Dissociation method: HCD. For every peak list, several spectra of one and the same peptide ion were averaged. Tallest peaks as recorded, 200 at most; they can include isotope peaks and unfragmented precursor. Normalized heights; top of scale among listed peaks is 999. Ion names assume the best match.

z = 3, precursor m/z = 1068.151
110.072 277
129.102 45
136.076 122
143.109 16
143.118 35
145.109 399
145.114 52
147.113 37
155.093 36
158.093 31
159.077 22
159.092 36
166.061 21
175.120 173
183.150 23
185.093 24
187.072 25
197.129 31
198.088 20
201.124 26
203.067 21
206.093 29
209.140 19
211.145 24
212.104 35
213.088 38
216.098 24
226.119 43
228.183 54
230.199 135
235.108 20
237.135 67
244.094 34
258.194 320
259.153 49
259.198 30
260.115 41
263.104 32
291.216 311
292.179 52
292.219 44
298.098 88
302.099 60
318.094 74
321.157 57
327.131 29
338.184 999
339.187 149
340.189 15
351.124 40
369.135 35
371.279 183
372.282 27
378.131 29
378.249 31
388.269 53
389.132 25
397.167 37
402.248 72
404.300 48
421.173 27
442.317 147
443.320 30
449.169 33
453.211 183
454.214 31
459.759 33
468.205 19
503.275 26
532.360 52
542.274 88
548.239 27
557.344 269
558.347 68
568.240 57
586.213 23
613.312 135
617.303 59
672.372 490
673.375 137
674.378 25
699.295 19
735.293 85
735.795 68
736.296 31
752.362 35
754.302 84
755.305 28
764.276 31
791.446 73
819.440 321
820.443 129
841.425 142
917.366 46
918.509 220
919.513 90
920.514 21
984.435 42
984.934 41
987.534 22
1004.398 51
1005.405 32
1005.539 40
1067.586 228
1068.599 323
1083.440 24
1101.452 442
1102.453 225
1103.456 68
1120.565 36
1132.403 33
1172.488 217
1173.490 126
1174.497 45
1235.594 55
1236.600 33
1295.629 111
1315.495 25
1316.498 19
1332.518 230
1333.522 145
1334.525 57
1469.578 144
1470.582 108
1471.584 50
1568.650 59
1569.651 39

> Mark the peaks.
175.12 (y1), 338.18 (y2), 453.21 (y3), 568.24 (y4), 754.30 (y6), 917.37 (y7), 1004.40 (y8), 1101.45 (y9), 1172.49 (y10), 1332.52 (y11), 1469.58 (y12), 735.29 (y12++), 1568.65 (y13), 984.44 (y18++), 258.19 (b1), 371.28 (b2), 442.32 (b3), 557.34 (b4), 672.37 (b5), 819.44 (b6), 918.51 (b7), 1005.54 (b8), 1120.57 (b9), 1235.59 (b10), 158.09 (y1-NH3), 321.16 (y2-NH3), 1083.44 (y9-H2O), 1315.50 (y11-NH3), 987.53 (b8-H2O), 230.20 (a1), 791.45 (a6), 159.08 (internal GT), 185.09 (internal PS), 187.07 (internal AD), 198.09 (internal GTG-H2O), 203.07 (internal SD), 209.14 (internal VH-CO), 216.10 (internal GTG), 235.11 (internal DF-CO), 237.14 (internal VH), 244.09 (internal DAG), 263.10 (internal DF), 298.10 (internal HC[Carbamidomethyl]), 302.10 (internal ADD), 318.09 (internal SDD), 369.14 (internal HC[Carbamidomethyl]A), 378.13 (internal DDF), 389.13 (internal SDDA), 397.17 (internal VHC[Carbamidomethyl]), 449.17 (internal ADDF), 468.21 (internal VHC[Carbamidomethyl]A), 110.07 (H immonium), 136.08 (Y immonium), 145.11 (whole tag), 259.20 (b1 isotope), 339.19 (y2 isotope), 340.19 (y2 2nd isotope), 372.28 (b2 isotope), 443.32 (b3 isotope), 454.21 (y3 isotope), 558.35 (b4 isotope), 673.38 (b5 isotope), 674.38 (b5 2nd isotope), 735.80 (y12++ isotope), 736.30 (y12++ 2nd isotope), 755.31 (y6 isotope), 820.44 (b6 isotope), 919.51 (b7 isotope), 920.51 (b7 2nd isotope), 984.93 (y18++ isotope), 1005.41 (y8 isotope), 1102.45 (y9 isotope), 1103.46 (y9 2nd isotope), 1173.49 (y10 isotope), 1174.50 (y10 2nd isotope), 1236.60 (b10 isotope), 1316.50 (y11-NH3 isotope), 1333.52 (y11 isotope), 1334.53 (y11 2nd isotope), 1470.58 (y12 isotope), 1471.58 (y12 2nd isotope), 1569.65 (y13 isotope)

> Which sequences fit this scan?
[iTRAQ4plex]-IIADDFVSDDAGTGIVHC[Carbamidomethyl]APSYGEDDYR
Posterior probability: 0.99